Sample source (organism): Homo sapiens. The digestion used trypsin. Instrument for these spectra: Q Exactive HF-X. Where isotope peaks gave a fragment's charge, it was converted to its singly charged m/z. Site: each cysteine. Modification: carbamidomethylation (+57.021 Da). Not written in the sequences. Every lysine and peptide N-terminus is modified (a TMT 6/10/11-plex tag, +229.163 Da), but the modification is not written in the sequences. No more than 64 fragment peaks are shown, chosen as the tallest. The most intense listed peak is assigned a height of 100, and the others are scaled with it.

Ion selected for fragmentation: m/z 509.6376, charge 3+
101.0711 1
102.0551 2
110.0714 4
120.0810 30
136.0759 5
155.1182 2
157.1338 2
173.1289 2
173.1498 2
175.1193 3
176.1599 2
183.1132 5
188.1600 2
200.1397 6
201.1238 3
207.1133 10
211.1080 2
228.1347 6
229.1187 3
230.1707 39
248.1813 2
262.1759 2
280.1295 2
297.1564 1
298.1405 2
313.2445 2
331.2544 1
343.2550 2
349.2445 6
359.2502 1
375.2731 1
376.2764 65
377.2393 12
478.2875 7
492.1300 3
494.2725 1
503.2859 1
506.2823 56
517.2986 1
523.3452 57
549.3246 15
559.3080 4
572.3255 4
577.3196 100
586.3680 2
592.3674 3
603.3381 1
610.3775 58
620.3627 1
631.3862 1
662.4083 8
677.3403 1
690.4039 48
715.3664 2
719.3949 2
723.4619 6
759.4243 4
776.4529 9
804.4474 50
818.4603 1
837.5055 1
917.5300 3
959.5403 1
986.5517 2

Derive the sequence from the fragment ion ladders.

Since the precursor at m/z 509.6376 has charge 3+, its neutral mass is 1525.891 Da.

Reading from the C-terminal end, the y series starts at water plus a proton (19.018):
y1 376.2764: +357.2586 = K(+229.16)
y2 523.3452: +147.0688 = F
y3 610.3775: +87.0323 = S
y4 723.4619: +113.0844 = L/I
y5 837.5055: +114.0436 = N
How far from the last y ion to MH+? 689.39 = a gap that this step does not resolve

b series, read from the N-terminus, beginning at a proton (1.007):
b1 377.2393: +376.2320 = F with the terminal +229.16
b2 506.2823: +129.0430 = E
b3 577.3196: +71.0373 = A
b4 690.4039: +113.0843 = L/I
b5 804.4474: +114.0435 = N
b6 917.5300: +113.0826 = L/I
From the final b ion to the whole peptide (MH+ minus water): 591.36 = a gap that this step does not resolve

Calculated mass 1525.891 Da; matched peptide FEALNLSFK. These steps cannot tell L from I.

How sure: secure, 99%
Annotation:
102.0551,immonium E
120.0810,immonium F
173.1289,int. LS-CO
183.1132,int. LS-H2O
200.1397,int. LN-CO
201.1238,int. LS
228.1347,int. LN
230.1707,cleaved tag
262.1759,y2(2+)
349.2445,a1
359.2502,y1-NH3
376.2764,y1
377.2393,b1
478.2875,a2
506.2823,b2
523.3452,y2
549.3246,a3
559.3080,b3-H2O
577.3196,b3
592.3674,y3-H2O
610.3775,y3
662.4083,a4
690.4039,b4
723.4619,y4
776.4529,a5
804.4474,b5
837.5055,y5
917.5300,b6
986.5517,b7-H2O